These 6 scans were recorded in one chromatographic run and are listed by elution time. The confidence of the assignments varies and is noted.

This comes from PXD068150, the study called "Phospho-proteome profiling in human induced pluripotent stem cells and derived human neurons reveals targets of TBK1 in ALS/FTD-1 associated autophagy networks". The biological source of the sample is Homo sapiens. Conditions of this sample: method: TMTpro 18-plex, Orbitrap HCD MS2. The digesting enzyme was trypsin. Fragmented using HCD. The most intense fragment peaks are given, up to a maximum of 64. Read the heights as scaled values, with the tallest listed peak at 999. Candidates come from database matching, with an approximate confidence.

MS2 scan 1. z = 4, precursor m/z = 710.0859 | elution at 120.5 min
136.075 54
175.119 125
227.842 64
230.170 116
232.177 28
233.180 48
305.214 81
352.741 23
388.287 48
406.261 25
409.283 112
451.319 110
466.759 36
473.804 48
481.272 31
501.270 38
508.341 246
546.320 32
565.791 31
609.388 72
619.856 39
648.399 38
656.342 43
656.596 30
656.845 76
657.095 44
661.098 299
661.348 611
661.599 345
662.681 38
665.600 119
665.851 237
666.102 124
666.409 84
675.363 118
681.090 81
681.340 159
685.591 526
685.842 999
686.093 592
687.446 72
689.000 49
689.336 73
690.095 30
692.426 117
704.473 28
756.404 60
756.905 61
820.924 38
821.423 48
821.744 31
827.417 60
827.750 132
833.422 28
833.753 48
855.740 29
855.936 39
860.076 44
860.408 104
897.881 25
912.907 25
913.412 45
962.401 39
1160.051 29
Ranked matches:
#1 (+304.21)-TAS(+79.97)ETRS(+79.97)EGSEYEEIPK(+304.21)R, favoured
#2 (+304.21)-TASET(+79.97)RS(+79.97)EGSEYEEIPK(+304.21)R, outside chance
#3 (+304.21)-TAS(+79.97)ET(+79.97)RSEGSEYEEIPK(+304.21)R, outside chance
#4 (+304.21)-T(+79.97)ASETRS(+79.97)EGSEYEEIPK(+304.21)R, outside chance
Neutral mass: 2836.314 Da
Peak assignments (first sequence): 136.075 imm. Y; 175.119 y1; 305.214 tag ion; 352.741 y3²⁺; 406.261 b1; 409.283 y4²⁺; 466.759 b6-H3PO4²⁺; 473.804 y5²⁺; 546.320 b3-H3PO4; 619.856 y7²⁺; 675.363 b4-H3PO4; 685.591 precursor-H3PO4⁴⁺; 685.842 precursor-H3PO4⁴⁺+i; 686.093 precursor-H3PO4⁴⁺+2i; 687.446 y3-NH3; 689.000 y14³⁺; 689.336 y14³⁺+i; 704.473 y3; 756.404 y10²⁺; 756.905 y10²⁺+i; 820.924 y11²⁺; 821.423 y11²⁺+i

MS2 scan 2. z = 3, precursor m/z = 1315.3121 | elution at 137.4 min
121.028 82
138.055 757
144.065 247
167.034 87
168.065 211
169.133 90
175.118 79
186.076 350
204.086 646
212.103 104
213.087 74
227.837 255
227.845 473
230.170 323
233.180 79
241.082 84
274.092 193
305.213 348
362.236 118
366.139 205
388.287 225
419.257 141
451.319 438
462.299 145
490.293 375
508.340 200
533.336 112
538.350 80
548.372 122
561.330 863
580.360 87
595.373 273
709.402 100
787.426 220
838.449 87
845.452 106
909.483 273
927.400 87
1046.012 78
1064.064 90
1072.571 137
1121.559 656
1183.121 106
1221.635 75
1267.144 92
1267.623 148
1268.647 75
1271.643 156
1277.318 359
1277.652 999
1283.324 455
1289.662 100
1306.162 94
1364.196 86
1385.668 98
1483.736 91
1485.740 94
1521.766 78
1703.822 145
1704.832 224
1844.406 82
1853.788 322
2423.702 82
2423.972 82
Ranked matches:
#1 (+304.21)-GGAAPEGPNEAEVTS(+79.97)GK(+304.21)PEQEVPDAEEEK(+304.21), favoured
#2 (+304.21)-GGAAPEGPNEAEVT(+79.97)SGK(+304.21)PEQEVPDAEEEK(+304.21), outside chance
Neutral mass: 3942.914 Da
Peak assignments (first sequence): 305.213 tag ion; 362.236 b1; 419.257 b2; 451.319 y1; 462.299 a3; 490.293 b3; 533.336 a4; 561.330 b4; 580.360 y2; 709.402 y3; 787.426 b6; 838.449 y4; 909.483 y5; 1121.559 y7; 1271.643 y17-H2O²⁺; 1483.736 b13; 1703.822 y12; 1704.832 y12+i

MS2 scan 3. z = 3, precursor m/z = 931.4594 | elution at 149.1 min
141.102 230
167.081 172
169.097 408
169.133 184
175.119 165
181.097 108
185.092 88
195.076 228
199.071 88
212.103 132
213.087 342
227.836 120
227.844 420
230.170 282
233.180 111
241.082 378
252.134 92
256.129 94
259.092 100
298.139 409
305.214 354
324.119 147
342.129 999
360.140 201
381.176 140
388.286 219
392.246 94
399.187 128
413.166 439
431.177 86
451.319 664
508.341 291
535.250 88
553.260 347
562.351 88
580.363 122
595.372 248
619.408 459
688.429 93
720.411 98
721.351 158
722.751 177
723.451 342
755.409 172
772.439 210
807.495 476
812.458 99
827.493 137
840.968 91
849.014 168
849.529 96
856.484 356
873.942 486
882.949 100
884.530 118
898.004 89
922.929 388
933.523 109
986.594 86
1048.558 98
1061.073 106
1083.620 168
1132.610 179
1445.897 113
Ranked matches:
#1 (+42.01)-SETAPAETAT(+79.97)PAPVEK(+304.21)S(+79.97)PAK(+304.21), secure
Precursor error: -0.6 ppm
Neutral mass: 2791.356 Da
Peak assignments: 241.082 b2-H2O; 259.092 b2; 298.139 int. PAE; 305.214 tag ion; 342.129 b3-H2O; 360.140 b3; 399.187 int. ETAP; 413.166 b4-H2O; 431.177 b4; 451.319 y1; 619.408 y3; 688.429 y4-H3PO4; 723.451 y8-H3PO4²⁺; 772.439 y8²⁺; 807.495 y10-H3PO4²⁺; 856.484 y10²⁺; 898.004 y11-H3PO4²⁺; 933.523 y12-H3PO4²⁺; 1048.558 y14-H3PO4²⁺; 1132.610 y16-H3PO4²⁺; 1445.897 y8-H3PO4

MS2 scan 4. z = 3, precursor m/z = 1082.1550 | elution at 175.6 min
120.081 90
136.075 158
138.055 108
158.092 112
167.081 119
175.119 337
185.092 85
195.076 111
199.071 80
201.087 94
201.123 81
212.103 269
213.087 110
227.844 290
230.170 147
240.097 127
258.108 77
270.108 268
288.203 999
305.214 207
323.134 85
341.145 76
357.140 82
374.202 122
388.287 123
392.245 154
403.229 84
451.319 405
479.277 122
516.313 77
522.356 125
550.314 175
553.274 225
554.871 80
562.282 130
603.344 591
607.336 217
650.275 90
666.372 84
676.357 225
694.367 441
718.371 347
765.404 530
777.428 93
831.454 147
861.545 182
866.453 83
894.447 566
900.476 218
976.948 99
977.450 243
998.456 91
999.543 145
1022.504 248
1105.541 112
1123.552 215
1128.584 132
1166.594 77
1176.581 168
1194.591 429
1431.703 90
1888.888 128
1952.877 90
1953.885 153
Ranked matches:
#1 (+304.21)-SSAGSAEQTAPGDSTGYM(+15.99)EVS(+79.97)LDSLDLR, secure
Precursor error: -0.6 ppm
Neutral mass: 3243.443 Da
Peak assignments: 136.075 imm. Y; 158.092 y1-NH3; 175.119 y1; 201.087 int. AE; 201.123 int. SL; 240.097 int. EQ-H2O; 258.108 int. EQ; 270.108 int. PGD; 288.203 y2; 305.214 tag ion; 341.145 int. APGD; 357.140 int. PGDS; 392.245 b1; 403.229 y3; 479.277 b2; 516.313 y4; 550.314 b3; 603.344 y5; 607.336 b4; 666.372 a5; 676.357 b5-H2O; 694.367 b5; 718.371 y6; 765.404 b6; 831.454 y7; 866.453 a7; 894.447 b7; 900.476 y8-H3PO4; 976.948 y18-H3PO4²⁺; 998.456 y8; 999.543 y9-H3PO4; 1022.504 b8; 1105.541 b9-H2O; 1123.552 b9; 1128.584 y10-H3PO4; 1166.594 a10; 1176.581 b10-H2O; 1194.591 b10; 1952.877 y18-H3PO4; 1953.885 y18-H3PO4+i

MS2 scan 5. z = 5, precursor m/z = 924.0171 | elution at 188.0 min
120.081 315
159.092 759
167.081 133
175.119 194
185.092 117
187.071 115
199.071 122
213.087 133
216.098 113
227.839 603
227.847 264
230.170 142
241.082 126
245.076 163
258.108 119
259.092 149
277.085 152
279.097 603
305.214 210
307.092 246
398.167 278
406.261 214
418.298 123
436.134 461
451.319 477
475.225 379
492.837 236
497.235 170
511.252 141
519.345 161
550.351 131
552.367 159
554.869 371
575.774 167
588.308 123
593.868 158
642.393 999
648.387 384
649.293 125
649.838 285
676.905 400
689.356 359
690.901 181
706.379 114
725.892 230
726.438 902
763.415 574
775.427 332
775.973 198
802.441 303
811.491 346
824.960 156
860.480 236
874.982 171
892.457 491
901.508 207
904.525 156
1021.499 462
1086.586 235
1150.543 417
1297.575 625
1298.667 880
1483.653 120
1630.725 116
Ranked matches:
#1 (+304.21)-TLEDEEEM(+15.99)WFNTDEDDM(+15.99)EDGEAVVS(+79.97)PSDK(+304.21)TK(+304.21), secure
Precursor error: +0.1 ppm
Neutral mass: 4615.049 Da
Peak assignments: 120.081 imm. F; 159.092 imm. W; 167.081 int. PS-H2O; 185.092 int. PS; 187.071 int. GE; 216.098 int. NT; 241.082 int. EE-H2O; 245.076 int. ED; 258.108 int. GEA; 259.092 int. EE; 277.085 int. EM(+15.99); 305.214 tag ion; 406.261 b1; 451.319 y1; 492.837 y3²⁺; 519.345 b2; 550.351 y4²⁺; 552.367 y2; 593.868 y5²⁺; 642.393 y6²⁺; 648.387 b3; 676.905 y7-H3PO4²⁺; 725.892 y7²⁺; 726.438 y8-H3PO4²⁺; 763.415 b4; 775.427 y8²⁺; 775.973 y9-H3PO4²⁺; 811.491 y10-H3PO4²⁺; 824.960 y9²⁺; 860.480 y10²⁺; 892.457 b5; 904.525 y12-H3PO4²⁺; 1021.499 b6; 1150.543 b7; 1297.575 b8; 1483.653 b9; 1630.725 b10

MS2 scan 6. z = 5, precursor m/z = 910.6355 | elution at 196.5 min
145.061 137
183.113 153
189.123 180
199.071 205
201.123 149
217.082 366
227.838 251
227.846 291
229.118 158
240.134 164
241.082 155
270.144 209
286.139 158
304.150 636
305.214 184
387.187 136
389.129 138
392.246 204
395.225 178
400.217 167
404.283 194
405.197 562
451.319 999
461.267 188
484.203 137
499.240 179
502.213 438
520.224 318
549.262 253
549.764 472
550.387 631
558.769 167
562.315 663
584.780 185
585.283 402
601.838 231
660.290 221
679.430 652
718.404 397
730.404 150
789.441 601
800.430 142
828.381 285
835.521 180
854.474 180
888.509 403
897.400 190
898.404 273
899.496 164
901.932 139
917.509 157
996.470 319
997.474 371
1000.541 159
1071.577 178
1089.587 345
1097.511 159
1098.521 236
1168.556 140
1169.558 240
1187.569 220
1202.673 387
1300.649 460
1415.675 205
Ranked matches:
#1 (+304.21)-VQGEAVSNIQENTQTPTVQEESEEEEVDET(+79.97)GVEVK(+304.21), outside chance
#2 (+304.21)-VQGEAVSNIQENTQT(+79.97)PTVQEESEEEEVDETGVEVK(+304.21), outside chance
#3 (+304.21)-VQGEAVSNIQENTQTPTVQEES(+79.97)EEEEVDETGVEVK(+304.21), outside chance
#4 (+304.21)-VQGEAVSNIQENT(+79.97)QTPTVQEESEEEEVDETGVEVK(+304.21), outside chance
Neutral mass: 4548.141 Da
Peak assignments (first sequence): 286.139 int. GVE; 305.214 tag ion; 387.187 int. EAVS; 404.283 b1; 451.319 y1; 550.387 y2; 679.430 y3; 718.404 b4; 789.441 b5; 835.521 y5; 888.509 b6; 997.474 y15-H3PO4²⁺; 1071.577 b8-H2O; 1089.587 b8; 1202.673 b9